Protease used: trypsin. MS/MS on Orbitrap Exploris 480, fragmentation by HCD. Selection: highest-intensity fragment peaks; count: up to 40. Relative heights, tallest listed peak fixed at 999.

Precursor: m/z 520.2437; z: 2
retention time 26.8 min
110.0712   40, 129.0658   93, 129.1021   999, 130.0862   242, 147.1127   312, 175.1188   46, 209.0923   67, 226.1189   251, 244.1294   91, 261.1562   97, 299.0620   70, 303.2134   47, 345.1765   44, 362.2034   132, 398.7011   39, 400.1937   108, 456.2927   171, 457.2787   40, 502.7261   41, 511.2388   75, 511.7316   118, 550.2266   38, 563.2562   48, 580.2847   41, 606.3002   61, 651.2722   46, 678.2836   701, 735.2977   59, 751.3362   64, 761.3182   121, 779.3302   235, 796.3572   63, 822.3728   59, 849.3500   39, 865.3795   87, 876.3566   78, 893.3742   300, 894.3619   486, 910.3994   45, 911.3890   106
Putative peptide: GADRYDTNK
Probability: 0.99
Error: -0.2 ppm
Matched intensity: 68%
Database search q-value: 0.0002
Measured neutral mass: 1038.473 Da
Labelled peaks:
110.0712   40 <unknown>, 129.0658   93 <b2>, 129.1021   999 <y1-H2O>, 130.0862   242 <y1-NH3>, 147.1127   312 <y1>, 175.1188   46 <unknown>, 209.0923   67 <unknown>, 226.1189   251 <unknown>, 244.1294   91 <y2-NH3>, 261.1562   97 <y2>, 299.0620   70 <unknown>, 303.2134   47 <unknown>, 345.1765   44 <y3-NH3>, 362.2034   132 <y3>, 398.7011   39 <y6++>, 400.1937   108 <b4>, 456.2927   171 <unknown>, 457.2787   40 <unknown>, 502.7261   41 <unknown>, 511.2388   75 <precursor-H2O++>, 511.7316   118 <precursor-NH3++>, 550.2266   38 <internal-DRYD>, 563.2562   48 <b5>, 580.2847   41 <unknown>, 606.3002   61 <unknown>, 651.2722   46 <unknown>, 678.2836   701 <b6>, 735.2977   59 <unknown>, 751.3362   64 <a7>, 761.3182   121 <b7-H2O>, 779.3302   235 <b7>, 796.3572   63 <unknown>, 822.3728   59 <unknown>, 849.3500   39 <unknown>, 865.3795   87 <a8>, 876.3566   78 <unknown>, 893.3742   300 <b8>, 894.3619   486 <unknown>, 910.3994   45 <unknown>, 911.3890   106 <unknown>